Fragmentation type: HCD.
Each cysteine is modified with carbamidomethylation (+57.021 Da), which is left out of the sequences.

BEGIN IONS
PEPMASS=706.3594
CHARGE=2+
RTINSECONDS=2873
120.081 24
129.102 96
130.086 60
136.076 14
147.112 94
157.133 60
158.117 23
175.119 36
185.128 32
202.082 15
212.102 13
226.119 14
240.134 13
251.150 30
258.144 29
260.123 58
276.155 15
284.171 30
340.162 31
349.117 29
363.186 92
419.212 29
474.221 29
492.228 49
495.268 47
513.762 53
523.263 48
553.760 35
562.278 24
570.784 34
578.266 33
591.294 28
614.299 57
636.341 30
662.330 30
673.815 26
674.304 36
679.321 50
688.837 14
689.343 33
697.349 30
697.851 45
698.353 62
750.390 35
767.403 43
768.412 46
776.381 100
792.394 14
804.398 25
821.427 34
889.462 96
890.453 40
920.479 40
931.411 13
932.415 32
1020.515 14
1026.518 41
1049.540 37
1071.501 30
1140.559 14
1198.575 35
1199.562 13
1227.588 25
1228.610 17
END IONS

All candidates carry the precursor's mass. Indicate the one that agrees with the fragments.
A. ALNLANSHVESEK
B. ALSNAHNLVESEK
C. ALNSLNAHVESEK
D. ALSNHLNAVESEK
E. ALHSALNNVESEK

(D)

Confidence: 99%
Peak labels: 776.381 -> y7 | 129.102 -> y1-18 | 889.462 -> y8 | 147.112 -> y1 | 363.186 -> y3 | 698.353 -> p-17^2 13C | 130.086 -> y1-17 | 157.133 -> a2 | 614.299 -> y11^2 | 513.762 -> y9^2 | 492.228 -> y4 | 523.263 -> b5 | 495.268 -> a5 | 697.851 -> p-17^2 | 1026.518 -> y9 | 920.479 -> b9 | 1049.540 -> b10 | 750.390 -> b7 | 821.427 -> b8 | 570.784 -> y10^2 | 185.128 -> b2 | 662.330 -> y6 | 697.349 -> p-18^2 | 636.341 -> b6 | 251.150 -> HL internal | 258.144 -> y2-18 | 474.221 -> y4-18 | 591.294 -> y5 | 1227.588 -> y11 | 804.398 -> b8-17 | 562.278 -> y10-17^2 | 202.082 -> SN internal | 276.155 -> y2 | 1140.559 -> y10